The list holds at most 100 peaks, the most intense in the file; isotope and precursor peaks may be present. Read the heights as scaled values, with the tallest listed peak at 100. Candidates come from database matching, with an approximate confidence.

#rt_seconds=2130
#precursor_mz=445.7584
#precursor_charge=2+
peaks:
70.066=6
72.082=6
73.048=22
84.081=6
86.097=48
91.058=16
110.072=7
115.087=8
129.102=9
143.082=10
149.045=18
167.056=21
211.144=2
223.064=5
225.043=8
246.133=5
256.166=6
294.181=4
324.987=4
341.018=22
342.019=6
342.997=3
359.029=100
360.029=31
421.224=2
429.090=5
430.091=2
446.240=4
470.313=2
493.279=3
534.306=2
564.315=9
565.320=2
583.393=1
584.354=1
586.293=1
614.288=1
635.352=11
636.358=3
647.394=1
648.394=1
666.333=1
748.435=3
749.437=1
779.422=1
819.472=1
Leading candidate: AALAAAQFK - very high
Calculated mass: 889.5022 Da | Bonds covered: 6 of 8 | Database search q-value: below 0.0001 | Organism: Mus musculus | Residues the ladder does not order: A6-Q7, F8-K9
Peak labels:
* 84.081 = K-NH3 immonium
* 86.097 = L/I immonium
* 115.087 = a2
* 129.102 = y1-H2O
* 143.082 = b2
* 256.166 = b3
* 294.181 = y2
* 493.279 = y4
* 564.315 = y5
* 565.320 = y5 M+1
* 635.352 = y6
* 636.358 = y6 M+1
* 748.435 = y7
* 749.437 = y7 M+1
* 819.472 = y8

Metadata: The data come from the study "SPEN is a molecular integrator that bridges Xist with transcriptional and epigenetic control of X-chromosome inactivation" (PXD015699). Material from Mus musculus was analysed. For digestion, trypsin was used. Precursors were fragmented using HCD; instrument: Q Exactive HF-X.